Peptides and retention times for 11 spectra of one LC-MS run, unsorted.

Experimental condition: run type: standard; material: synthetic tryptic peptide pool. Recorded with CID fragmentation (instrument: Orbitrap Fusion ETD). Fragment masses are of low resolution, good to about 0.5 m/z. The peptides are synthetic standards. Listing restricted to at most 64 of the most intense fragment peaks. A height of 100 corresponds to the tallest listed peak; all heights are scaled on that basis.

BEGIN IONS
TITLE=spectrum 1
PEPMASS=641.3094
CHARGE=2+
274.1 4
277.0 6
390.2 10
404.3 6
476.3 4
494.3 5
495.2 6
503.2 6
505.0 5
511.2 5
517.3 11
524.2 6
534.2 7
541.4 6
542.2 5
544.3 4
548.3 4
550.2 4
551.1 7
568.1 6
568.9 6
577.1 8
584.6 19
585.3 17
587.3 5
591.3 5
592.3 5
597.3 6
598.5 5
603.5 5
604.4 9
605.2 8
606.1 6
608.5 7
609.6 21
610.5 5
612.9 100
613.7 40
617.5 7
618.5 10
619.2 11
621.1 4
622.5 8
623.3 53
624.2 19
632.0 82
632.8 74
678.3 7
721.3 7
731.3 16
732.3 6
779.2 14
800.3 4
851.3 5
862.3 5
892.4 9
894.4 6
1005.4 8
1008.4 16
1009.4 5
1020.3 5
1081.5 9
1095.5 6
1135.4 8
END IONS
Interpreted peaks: 274.1 b2 | 404.3 y3 | 517.3 y4 | 534.2 b4-NH3 | 548.3 y9++ | 551.1 b4 | 632.0 p-H2O++ | 731.3 y6 | 732.3 y6 13C | 894.4 y7 | 1008.4 y8 | 1009.4 y8 13C | 1095.5 y9 | 1135.4 b9
Shortlist:
1) WSNYVDLEQK: 0.99
Retention time: 32.9 min

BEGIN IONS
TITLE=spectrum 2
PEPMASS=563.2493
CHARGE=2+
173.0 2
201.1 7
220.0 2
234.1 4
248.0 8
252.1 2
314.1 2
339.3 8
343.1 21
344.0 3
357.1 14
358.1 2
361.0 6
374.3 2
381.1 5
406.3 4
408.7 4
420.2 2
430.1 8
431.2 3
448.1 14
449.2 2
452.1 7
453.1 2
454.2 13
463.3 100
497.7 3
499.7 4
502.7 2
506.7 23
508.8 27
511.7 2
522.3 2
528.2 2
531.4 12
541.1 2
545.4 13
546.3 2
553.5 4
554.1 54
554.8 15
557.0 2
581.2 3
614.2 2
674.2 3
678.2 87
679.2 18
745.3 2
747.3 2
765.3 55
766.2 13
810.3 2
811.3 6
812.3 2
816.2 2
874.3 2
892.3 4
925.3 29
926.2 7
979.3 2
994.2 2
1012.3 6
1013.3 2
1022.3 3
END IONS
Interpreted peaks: 173.0 a2 | 201.1 b2 | 234.1 y2 | 343.1 b3-H2O | 361.0 b3 | 381.1 y3 | 420.2 a4 | 430.1 b4-H2O | 431.2 b4-H2O 13C | 448.1 b4 | 449.2 b4 13C | 452.1 y4 | 453.1 y4 13C | 454.2 y8-H2O++ | 463.3 y8++ | 506.7 y9++ | 554.1 p-H2O++ | 581.2 y5 | 674.2 b6 | 678.2 y6 | 679.2 y6 13C | 745.3 b7 | 765.3 y7 | 766.2 y7 13C | 874.3 b8-H2O | 892.3 b8 | 925.3 y8 | 926.2 y8 13C | 979.3 b9 | 1012.3 y9 | 1013.3 y9 13C
Shortlist:
1) LSC[Carbamidomethyl]SPEAM[Oxidation]SK: 0.99
Retention time: 12.7 min

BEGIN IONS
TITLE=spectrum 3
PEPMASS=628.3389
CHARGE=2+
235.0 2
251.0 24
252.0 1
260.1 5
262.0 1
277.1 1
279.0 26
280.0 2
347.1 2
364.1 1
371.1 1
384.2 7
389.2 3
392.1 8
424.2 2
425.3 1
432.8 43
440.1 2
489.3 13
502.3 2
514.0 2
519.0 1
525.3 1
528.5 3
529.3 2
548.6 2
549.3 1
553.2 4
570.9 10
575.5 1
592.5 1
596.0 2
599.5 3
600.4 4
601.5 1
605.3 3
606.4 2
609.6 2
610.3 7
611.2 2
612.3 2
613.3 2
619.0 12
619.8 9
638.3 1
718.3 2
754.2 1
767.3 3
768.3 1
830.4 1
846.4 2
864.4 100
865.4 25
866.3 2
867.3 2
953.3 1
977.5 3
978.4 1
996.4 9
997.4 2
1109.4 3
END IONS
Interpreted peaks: 251.0 a2 | 260.1 y2 | 279.0 b2 | 384.2 y6++ | 389.2 y3 | 392.1 b3 | 432.8 y7++ | 489.3 y8++ or b4 | 502.3 y4 | 570.9 y9++ | 613.3 y5-NH3 | 619.0 p-H2O++ | 767.3 y6 | 768.3 y6 13C | 846.4 y7-H2O | 864.4 y7 | 865.4 y7 13C | 977.5 y8 | 996.4 b8 | 997.4 b8 13C | 1109.4 b9
Shortlist:
1) DYIPHQLELK: 0.99
Retention time: 34.6 min

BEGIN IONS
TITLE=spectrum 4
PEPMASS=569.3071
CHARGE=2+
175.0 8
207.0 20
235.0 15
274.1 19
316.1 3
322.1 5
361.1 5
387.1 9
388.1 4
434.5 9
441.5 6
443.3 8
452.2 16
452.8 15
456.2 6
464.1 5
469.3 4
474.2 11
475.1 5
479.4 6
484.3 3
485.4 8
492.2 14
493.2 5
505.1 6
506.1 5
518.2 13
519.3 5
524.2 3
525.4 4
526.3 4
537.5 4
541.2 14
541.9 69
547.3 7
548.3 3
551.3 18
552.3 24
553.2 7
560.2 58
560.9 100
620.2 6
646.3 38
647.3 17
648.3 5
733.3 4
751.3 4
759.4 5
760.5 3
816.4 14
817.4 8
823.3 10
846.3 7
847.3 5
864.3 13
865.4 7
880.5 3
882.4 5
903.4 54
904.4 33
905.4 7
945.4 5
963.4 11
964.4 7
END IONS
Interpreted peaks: 175.0 y1 | 207.0 a2 | 235.0 b2 | 274.1 y2 | 322.1 b3 | 361.1 b4-H2O | 387.1 y3 | 452.2 y8++ | 464.1 a5 | 474.2 b5-H2O | 475.1 b5-H2O 13C | 492.2 b5 | 493.2 b5 13C | 518.2 y4 | 519.3 y4 13C | 560.2 p-H2O++ | 620.2 b6 | 646.3 y5 | 647.3 y5 13C | 733.3 b7-H2O | 751.3 b7 | 759.4 y6 | 816.4 y7 | 817.4 y7 13C | 846.3 b8-H2O | 864.3 b8 | 865.4 b8 13C | 903.4 y8 | 904.4 y8 13C | 945.4 b9-H2O | 963.4 b9 | 964.4 b9 13C
Shortlist:
1) SFSGIQMLVR: 0.99
Retention time: 43.3 min

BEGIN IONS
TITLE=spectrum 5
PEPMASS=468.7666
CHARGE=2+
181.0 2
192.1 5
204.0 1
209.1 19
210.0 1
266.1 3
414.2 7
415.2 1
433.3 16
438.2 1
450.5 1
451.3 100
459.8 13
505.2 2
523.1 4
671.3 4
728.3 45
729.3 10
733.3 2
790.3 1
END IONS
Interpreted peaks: 181.0 a2 | 192.1 b2-NH3 | 204.0 y2 | 209.1 b2 | 266.1 b3 | 414.2 y4 | 415.2 y4 13C | 433.3 y9++ | 459.8 p-H2O++ | 505.2 b6-H2O | 523.1 b6 | 671.3 y7 | 728.3 y8 | 729.3 y8 13C | 733.3 b8 | 790.3 b9
Shortlist:
1) AHGGSIPLGK: 0.99
Retention time: 17.6 min

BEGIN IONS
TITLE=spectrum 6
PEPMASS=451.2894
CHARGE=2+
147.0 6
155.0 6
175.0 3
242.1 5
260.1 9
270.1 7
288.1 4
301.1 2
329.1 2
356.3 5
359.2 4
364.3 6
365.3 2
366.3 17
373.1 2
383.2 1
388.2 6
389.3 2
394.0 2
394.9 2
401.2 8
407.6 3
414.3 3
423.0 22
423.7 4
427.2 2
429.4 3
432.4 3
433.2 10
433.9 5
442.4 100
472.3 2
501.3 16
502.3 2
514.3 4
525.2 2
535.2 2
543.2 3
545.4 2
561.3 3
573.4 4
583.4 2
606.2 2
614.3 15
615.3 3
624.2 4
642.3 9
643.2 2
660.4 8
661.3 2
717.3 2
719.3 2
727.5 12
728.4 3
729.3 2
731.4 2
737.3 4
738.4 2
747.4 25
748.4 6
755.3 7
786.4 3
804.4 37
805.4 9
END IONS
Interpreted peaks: 175.0 b2 | 242.1 y2-H2O | 260.1 y2 or a3 | 270.1 b3-H2O | 288.1 b3 | 383.2 b4-H2O | 388.2 y3 | 389.3 y3 13C | 401.2 b4 | 442.4 p-H2O++ | 501.3 y4 | 502.3 y4 13C | 514.3 b5 | 614.3 y5 | 615.3 y5 13C | 624.2 b6-H2O | 642.3 b6 | 643.2 b6 13C | 727.5 y6 | 728.4 y6 13C | 737.3 b7-H2O | 755.3 b7
Shortlist:
1) SSLLIQLK: 0.98
Retention time: 39.6 min

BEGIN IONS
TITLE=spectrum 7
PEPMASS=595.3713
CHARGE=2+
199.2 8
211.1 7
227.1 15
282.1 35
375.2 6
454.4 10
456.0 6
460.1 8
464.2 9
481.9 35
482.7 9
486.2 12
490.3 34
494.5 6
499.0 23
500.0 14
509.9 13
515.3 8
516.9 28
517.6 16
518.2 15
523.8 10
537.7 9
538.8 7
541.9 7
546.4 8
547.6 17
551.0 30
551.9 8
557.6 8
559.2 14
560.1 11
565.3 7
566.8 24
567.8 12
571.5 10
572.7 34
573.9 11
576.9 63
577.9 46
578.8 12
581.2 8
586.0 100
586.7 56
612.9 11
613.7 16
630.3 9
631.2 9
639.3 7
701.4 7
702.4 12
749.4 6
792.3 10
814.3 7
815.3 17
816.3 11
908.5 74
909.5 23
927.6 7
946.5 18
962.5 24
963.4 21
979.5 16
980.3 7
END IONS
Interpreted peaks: 211.1 b2 | 227.1 y2-NH3 | 282.1 b3 | 490.3 y9++ | 586.0 p-H2O++ | 639.3 b6 | 908.5 y8 | 909.5 y8 13C | 946.5 b9 | 962.5 y9-NH3 | 979.5 y9 | 980.3 y9 13C
Shortlist:
1) PLAPIFPPLPK: 0.98
Retention time: 6.8 min

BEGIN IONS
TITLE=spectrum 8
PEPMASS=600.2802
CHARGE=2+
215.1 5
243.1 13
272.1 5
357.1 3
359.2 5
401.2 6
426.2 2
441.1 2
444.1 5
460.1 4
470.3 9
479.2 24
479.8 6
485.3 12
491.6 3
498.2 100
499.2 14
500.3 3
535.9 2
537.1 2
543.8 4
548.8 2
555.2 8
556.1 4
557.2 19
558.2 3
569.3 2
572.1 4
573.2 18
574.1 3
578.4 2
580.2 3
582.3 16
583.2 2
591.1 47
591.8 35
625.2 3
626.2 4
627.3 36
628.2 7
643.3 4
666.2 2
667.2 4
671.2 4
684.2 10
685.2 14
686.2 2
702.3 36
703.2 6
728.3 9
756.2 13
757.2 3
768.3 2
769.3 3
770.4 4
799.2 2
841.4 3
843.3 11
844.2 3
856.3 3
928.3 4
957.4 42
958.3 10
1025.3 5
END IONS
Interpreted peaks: 215.1 a2 | 243.1 b2 | 357.1 b3 | 401.2 y3 | 426.2 b4-H2O | 444.1 b4 | 470.3 y8-H2O++ | 479.2 y8++ | 498.2 y4 | 499.2 y4 13C | 555.2 b5-H2O | 573.2 b5 | 574.1 b5 13C | 591.1 p-H2O++ | 627.3 y5 | 628.2 y5 13C | 684.2 b6-H2O | 685.2 b6-NH3 | 686.2 b6-NH3 13C | 702.3 b6 | 703.2 b6 13C | 756.2 y6 | 757.2 y6 13C | 799.2 b7 | 843.3 y7 | 844.2 y7 13C | 957.4 y8 | 958.3 y8 13C | 1025.3 b9
Shortlist:
1) LENSEEPPER: 0.99
Retention time: 15.0 min

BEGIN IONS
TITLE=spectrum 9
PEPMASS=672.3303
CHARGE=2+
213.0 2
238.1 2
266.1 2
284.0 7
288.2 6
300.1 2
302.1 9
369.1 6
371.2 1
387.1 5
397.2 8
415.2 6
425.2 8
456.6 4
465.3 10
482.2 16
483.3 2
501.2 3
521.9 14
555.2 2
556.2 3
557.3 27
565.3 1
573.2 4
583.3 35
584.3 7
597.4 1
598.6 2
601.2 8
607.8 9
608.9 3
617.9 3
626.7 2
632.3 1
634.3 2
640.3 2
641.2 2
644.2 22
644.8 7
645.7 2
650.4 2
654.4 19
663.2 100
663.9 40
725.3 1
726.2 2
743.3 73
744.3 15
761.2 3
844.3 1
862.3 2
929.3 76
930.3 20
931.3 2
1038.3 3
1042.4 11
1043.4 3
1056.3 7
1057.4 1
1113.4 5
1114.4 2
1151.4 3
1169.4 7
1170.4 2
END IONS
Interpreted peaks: 213.0 b2-H2O | 284.0 b3-H2O | 288.2 y2 | 302.1 b3 | 387.1 a4 | 397.2 b4-H2O | 415.2 b4 | 425.2 y3 | 465.3 y7++ or y4-NH3 | 482.2 y4 | 483.3 y4 13C | 521.9 y8++ | 557.3 y9++ | 565.3 y5-H2O | 573.2 a5 | 583.3 y5 | 584.3 y5 13C | 601.2 b5 | 607.8 y10++ | 663.2 p-H2O++ | 725.3 y6-H2O | 743.3 y6 | 744.3 y6 13C | 761.2 b6 | 844.3 b7-H2O | 862.3 b7 | 929.3 y7 | 930.3 y7 13C | 1038.3 b9-H2O | 1042.4 y8 | 1043.4 y8 13C | 1056.3 b9 | 1057.4 b9 13C | 1113.4 y9 | 1114.4 y9 13C | 1151.4 b10-H2O | 1169.4 b10 | 1170.4 b10 13C
Shortlist:
1) ETALWC[Carbamidomethyl]TGHIR: 0.99
Retention time: 29.9 min

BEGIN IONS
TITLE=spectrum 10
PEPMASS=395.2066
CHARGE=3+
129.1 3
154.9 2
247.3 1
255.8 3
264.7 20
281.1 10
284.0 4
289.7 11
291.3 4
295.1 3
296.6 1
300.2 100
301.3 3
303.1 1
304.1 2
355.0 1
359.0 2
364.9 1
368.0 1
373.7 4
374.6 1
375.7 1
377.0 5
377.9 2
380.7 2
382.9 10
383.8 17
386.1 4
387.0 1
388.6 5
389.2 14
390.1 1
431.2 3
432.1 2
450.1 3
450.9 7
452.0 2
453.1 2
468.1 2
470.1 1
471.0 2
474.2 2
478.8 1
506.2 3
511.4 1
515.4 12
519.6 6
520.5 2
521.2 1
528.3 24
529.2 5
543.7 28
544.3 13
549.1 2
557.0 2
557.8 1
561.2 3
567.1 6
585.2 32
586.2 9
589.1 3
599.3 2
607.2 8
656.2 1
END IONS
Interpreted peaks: 129.1 y1-H2O | 264.7 y4++ | 284.0 b3 | 300.2 y5++ | 382.9 b4 | 389.2 p-H2O+++ | 431.2 y3 | 450.9 y8++ | 515.4 y9++ | 528.3 y4 | 529.2 y4 13C | 543.7 y10++ | 585.2 b6 | 586.2 b6 13C
Shortlist:
1) PGEVSDAPQRK: 0.99
Retention time: 11.6 min

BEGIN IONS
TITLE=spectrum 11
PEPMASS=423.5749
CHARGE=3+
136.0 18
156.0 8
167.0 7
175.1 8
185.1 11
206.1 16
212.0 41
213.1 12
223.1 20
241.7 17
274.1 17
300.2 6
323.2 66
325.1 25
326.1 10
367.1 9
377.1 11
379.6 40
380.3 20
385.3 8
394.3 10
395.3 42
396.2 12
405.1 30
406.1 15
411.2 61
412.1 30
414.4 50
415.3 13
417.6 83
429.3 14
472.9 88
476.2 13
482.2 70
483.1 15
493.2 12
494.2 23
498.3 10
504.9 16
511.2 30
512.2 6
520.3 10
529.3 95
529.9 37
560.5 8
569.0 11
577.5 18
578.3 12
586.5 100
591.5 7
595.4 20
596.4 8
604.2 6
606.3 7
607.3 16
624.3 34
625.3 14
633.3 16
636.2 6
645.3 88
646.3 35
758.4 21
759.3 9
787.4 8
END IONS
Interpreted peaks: 136.0 imm(Y) | 175.1 y1 | 206.1 y3++ | 212.0 b2 | 241.7 y4++ | 274.1 y2 | 323.2 y5++ | 325.1 b3 | 379.6 y6++ | 394.3 b7++ | 411.2 y3 | 417.6 p-H2O+++ | 429.3 y7++ | 472.9 y8++ | 482.2 y4 | 483.1 y4 13C | 498.3 b9++ | 511.2 b5 | 512.2 b5 13C | 529.3 y9++ | 586.5 y10++ | 606.3 b6-H2O | 624.3 b6 | 625.3 b6 13C | 645.3 y5 | 646.3 y5 13C | 758.4 y6 | 759.3 y6 13C | 787.4 b7
Shortlist:
1) PNLSVIYAHVR: 0.99
Retention time: 33.2 min